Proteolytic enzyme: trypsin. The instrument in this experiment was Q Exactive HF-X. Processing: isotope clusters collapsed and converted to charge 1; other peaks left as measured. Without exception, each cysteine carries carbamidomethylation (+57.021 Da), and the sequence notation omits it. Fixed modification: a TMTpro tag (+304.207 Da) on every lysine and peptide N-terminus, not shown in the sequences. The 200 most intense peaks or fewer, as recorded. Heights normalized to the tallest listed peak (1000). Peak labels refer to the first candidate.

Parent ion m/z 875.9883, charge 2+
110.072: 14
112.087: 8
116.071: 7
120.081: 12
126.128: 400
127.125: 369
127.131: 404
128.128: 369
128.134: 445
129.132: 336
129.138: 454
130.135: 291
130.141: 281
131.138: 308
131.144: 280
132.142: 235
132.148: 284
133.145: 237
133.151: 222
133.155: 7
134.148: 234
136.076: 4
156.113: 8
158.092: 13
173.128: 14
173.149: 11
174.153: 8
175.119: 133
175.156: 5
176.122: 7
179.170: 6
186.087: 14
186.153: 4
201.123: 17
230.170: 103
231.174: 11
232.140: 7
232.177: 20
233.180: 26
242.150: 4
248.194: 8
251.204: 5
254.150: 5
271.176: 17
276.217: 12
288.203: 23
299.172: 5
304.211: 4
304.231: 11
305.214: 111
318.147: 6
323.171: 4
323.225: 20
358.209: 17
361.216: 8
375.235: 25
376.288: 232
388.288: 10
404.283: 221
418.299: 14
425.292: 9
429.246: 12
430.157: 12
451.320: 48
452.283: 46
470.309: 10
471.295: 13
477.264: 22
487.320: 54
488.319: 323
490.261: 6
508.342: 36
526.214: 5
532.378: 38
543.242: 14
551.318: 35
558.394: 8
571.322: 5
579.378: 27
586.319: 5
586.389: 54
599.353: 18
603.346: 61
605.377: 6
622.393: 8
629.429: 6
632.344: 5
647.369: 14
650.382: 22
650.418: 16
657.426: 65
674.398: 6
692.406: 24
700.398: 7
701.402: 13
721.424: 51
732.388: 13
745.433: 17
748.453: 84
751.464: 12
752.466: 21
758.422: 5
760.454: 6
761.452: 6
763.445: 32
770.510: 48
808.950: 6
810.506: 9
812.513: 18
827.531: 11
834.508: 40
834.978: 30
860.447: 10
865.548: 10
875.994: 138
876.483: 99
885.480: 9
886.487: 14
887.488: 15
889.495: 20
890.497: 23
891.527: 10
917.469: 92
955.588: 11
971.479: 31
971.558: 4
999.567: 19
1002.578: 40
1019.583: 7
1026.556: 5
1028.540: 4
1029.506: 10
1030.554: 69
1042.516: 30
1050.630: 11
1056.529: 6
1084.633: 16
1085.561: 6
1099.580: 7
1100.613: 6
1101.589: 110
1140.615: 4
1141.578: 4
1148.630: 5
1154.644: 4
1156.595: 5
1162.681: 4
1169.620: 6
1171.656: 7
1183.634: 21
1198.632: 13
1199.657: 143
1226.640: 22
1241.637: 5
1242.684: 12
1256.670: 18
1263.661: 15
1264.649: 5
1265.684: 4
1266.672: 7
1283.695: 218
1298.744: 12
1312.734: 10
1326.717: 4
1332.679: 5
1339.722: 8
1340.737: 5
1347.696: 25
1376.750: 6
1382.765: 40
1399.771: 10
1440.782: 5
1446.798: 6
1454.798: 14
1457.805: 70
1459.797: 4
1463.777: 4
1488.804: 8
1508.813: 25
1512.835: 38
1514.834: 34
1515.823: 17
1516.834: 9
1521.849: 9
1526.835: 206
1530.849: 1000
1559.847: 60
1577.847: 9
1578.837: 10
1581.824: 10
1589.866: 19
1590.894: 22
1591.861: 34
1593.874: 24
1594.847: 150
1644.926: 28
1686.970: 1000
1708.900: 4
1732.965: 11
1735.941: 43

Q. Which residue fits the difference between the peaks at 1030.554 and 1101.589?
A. The spacing of 71.035 matches alanine (A), whose residue mass is 71.037.

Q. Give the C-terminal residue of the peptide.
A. R, that is, arginine.

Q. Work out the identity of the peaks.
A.
ion	m/z
imm. R-NH3	112.087
reporter ion	126.128
reporter ion	127.125
reporter ion	127.131
reporter ion	128.128
reporter ion	128.134
reporter ion	129.132
reporter ion	129.138
reporter ion	130.135
reporter ion	130.141
reporter ion	131.138
reporter ion	131.144
reporter ion	132.142
reporter ion	132.148
reporter ion	133.145
reporter ion	133.151
reporter ion	133.155
reporter ion	134.148
y1-NH3	158.092
y1	175.119
y1 M+1	176.122
int. ALG	242.150
y2-NH3	271.176
y2	288.203
int. LGQ	299.172
cleaved tag	305.214
int. M[+15.9949]VA	318.147
y3-NH3	358.209
y3	375.235
a1	376.288
b1	404.283
int. GQED	430.157
y4-H2O	470.309
y4-NH3	471.295
b2-CH4SO	487.320
y4	488.319
b2	551.318
y5-NH3	586.319
b3-CH4SO	586.389
y5	603.346
a3	622.393
b3	650.382
b4-CH4SO	657.426
b4	721.424
y6	732.388
b5-CH4SO	770.510
b6-CH4SO	827.531
b5	834.508
y7	860.447
p^2	875.994
b6	891.527
y8	917.469
b7-CH4SO	955.588
b7	1019.583
y9	1030.554
b8-CH4SO	1084.633
y10	1101.589
b8	1148.630
y11-NH3	1183.634
b9-CH4SO	1199.657
b9	1263.661
y12-CH4SO	1283.695
b10-CH4SO	1312.734
y12	1347.696
b10	1376.750
b11-CH4SO	1399.771
b11	1463.777

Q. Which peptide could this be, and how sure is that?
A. VM[+15.9949]VALGQEDLSIR
Est. probability: 0.99